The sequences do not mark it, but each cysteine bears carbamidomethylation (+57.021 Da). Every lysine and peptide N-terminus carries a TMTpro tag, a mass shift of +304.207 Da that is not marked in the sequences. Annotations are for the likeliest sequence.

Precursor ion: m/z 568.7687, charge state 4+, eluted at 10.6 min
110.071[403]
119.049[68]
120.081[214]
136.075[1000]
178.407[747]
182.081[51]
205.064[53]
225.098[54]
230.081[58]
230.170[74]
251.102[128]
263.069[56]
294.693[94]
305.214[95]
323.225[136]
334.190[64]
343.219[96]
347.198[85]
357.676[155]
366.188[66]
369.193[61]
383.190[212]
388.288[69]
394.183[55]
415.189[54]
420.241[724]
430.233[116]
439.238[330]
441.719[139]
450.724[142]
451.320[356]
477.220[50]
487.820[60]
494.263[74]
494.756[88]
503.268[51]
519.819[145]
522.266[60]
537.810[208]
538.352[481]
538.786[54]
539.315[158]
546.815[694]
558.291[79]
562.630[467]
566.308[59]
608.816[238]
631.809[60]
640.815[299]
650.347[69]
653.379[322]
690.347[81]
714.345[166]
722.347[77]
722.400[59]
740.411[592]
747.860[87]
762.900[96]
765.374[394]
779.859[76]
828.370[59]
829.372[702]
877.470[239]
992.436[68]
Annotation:
110.071  H immonium
120.081  F immonium
136.075  Y immonium
205.064  internal M(ox)G
225.098  internal HS
263.069  internal M(ox)D
305.214  whole tag
394.183  internal GAQH
420.241  b1
430.233  y5-H2O++
439.238  y5++
451.320  y1
494.263  y6-H2O++
494.756  y6-NH3++
503.268  y6++
538.352  y2
538.786  y7++
539.315  a2
558.291  y8-H2O++
608.816  y9-CH4SO++
631.809  y9-H2O++
640.815  y9++
650.347  b3-CH4SO
653.379  y3
690.347  y10-CH4SO++
714.345  b3
722.347  y10++
722.400  y4-H2O
740.411  y4
747.860  y11-CH4SO++
765.374  b4-CH4SO
779.859  y11++
829.372  b4
877.470  y5
992.436  b5
Candidate peptides:
1. DFM(ox)DYM(ox)GAQHSDSK, almost certain, 99%
Precursor mass error: +1.0 ppm
Backbone bonds with an ion: 11 of 13
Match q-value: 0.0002
Taxon: Homo sapiens
Measured neutral mass: 2271.046 Da
Order not shown by the fragments: F2-M3, M6-G7

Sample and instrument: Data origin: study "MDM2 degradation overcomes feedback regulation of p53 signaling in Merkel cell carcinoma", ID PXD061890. This one is from Homo sapiens. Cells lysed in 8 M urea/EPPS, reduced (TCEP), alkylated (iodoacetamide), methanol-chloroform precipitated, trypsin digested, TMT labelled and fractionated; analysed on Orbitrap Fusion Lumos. Proteins were subjected to digestion with trypsin. The mass spectrometer used was Orbitrap Fusion Lumos, with HCD as the fragmentation method.